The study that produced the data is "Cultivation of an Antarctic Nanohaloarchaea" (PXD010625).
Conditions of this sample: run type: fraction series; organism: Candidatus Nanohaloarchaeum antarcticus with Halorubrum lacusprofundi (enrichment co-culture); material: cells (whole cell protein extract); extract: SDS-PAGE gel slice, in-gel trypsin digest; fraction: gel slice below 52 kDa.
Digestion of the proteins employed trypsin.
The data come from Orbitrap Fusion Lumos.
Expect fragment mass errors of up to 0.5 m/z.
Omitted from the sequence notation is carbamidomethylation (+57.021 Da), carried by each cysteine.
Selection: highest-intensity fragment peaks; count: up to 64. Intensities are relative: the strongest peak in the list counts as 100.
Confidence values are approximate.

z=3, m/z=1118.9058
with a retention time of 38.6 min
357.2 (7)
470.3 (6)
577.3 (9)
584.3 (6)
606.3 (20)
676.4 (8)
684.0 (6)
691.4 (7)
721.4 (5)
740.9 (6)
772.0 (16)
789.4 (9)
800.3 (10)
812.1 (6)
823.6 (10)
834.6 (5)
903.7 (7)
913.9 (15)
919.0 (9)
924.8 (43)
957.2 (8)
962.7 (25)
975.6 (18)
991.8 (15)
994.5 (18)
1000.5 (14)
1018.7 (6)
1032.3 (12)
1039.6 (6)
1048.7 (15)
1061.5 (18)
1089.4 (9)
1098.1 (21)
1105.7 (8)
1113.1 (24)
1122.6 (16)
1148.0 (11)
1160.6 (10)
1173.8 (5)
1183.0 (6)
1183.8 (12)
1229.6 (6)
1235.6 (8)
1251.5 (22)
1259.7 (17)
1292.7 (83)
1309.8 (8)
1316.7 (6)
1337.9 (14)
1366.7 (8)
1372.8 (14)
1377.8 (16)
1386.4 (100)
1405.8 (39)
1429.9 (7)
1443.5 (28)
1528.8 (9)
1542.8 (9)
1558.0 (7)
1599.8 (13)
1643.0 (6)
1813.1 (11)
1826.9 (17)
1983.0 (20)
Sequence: AVADLNPGDHAVVIGVGGLGHIGLQCLDAMSAAR [high]
Error: -0.5 ppm
Bond coverage: 20 of 33
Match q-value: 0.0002
Observed mass: 3353.696 Da
Stretches of unproven order: A1-D4, G8-H10, C26-D28, A29-R34
Ions assigned:
357.2 (7) (b4)
470.3 (6) (b5)
577.3 (9) (?)
584.3 (6) (b6)
606.3 (20) (y6)
676.4 (8) (?)
684.0 (6) (?)
691.4 (7) (?)
721.4 (5) (?)
740.9 (6) (?)
772.0 (16) (y14(2+))
789.4 (9) (y24(3+))
800.3 (10) (?)
812.1 (6) (?)
823.6 (10) (?)
834.6 (5) (?)
903.7 (7) (?)
913.9 (15) (y18(2+))
919.0 (9) (?)
924.8 (43) (y28(3+))
957.2 (8) (?)
962.7 (25) (y29(3+))
975.6 (18) (b21(2+))
991.8 (15) (?)
994.5 (18) (y9)
1000.5 (14) (y30(3+))
1018.7 (6) (?)
1032.3 (12) (b22(2+))
1039.6 (6) (y21-H2O(2+))
1048.7 (15) (y21(2+))
1061.5 (18) (b11)
1089.4 (9) (?)
1098.1 (21) (y22(2+))
1105.7 (8) (?)
1113.1 (24) (parent-H2O(3+))
1122.6 (16) (y10)
1148.0 (11) (y23(2+))
1160.6 (10) (b12)
1173.8 (5) (?)
1183.0 (6) (y24(2+))
1183.8 (12) (?)
1229.6 (6) (?)
1235.6 (8) (y11)
1251.5 (22) (?)
1259.7 (17) (b13)
1292.7 (83) (y12)
1309.8 (8) (?)
1316.7 (6) (?)
1337.9 (14) (y27(2+))
1366.7 (8) (?)
1372.8 (14) (b14)
1377.8 (16) (?)
1386.4 (100) (y28(2+))
1405.8 (39) (y13)
1429.9 (7) (b15)
1443.5 (28) (y29(2+))
1528.8 (9) (b16)
1542.8 (9) (y14)
1558.0 (7) (?)
1599.8 (13) (y15)
1643.0 (6) (b18)
1813.1 (11) (b20)
1826.9 (17) (y18)
1983.0 (20) (y20)